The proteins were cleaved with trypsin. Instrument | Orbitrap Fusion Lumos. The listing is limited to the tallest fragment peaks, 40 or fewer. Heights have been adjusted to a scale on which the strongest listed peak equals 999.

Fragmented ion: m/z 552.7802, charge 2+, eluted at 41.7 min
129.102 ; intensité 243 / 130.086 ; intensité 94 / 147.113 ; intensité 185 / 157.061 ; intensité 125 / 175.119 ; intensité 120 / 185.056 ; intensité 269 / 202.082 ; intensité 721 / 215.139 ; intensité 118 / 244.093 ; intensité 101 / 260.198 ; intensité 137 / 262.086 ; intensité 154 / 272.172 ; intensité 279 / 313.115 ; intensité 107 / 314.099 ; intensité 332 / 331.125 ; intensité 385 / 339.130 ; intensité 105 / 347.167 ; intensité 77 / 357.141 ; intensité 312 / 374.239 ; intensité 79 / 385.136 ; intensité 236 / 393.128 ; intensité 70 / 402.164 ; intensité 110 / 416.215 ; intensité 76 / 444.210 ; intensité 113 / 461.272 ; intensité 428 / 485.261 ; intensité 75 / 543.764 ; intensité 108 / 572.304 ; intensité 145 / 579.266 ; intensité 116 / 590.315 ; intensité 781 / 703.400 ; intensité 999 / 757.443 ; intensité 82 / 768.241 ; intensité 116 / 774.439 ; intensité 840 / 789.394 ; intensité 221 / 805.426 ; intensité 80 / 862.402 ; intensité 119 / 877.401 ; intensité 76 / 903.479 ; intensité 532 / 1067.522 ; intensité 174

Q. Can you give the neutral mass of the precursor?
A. A neutral mass of 1103.546 Da follows from (m/z − 1.00728) × 2.

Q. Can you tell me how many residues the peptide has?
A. It contains 10 residues.

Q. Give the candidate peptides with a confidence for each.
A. SNEAIESNIK
Estimated confidence: firm, 99%

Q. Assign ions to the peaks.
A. 129.10 y1-H2O, 130.09 y1-NH3, 147.11 y1, 185.06 b2-NH3, 202.08 b2, 244.09 internal NE, 260.20 y2, 313.12 b3-H2O, 314.10 b3-NH3, 331.13 b3, 374.24 y3, 385.14 b4-NH3, 402.16 b4, 444.21 internal IESN, 461.27 y4, 572.30 y5-H2O, 590.32 y5, 703.40 y6, 774.44 y7, 903.48 y8

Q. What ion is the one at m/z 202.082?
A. At m/z 202.082 the ion is b2, which denotes the first 2 residues (SN), charge 1+.

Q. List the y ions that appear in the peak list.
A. y1, y2, y3, y4, y5, y6, y7 and y8.

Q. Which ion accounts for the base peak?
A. The m/z 703.400 peak is y6, meaning the last 6 residues (IESNIK), charge 1+.

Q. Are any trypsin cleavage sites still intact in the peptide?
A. No missed sites.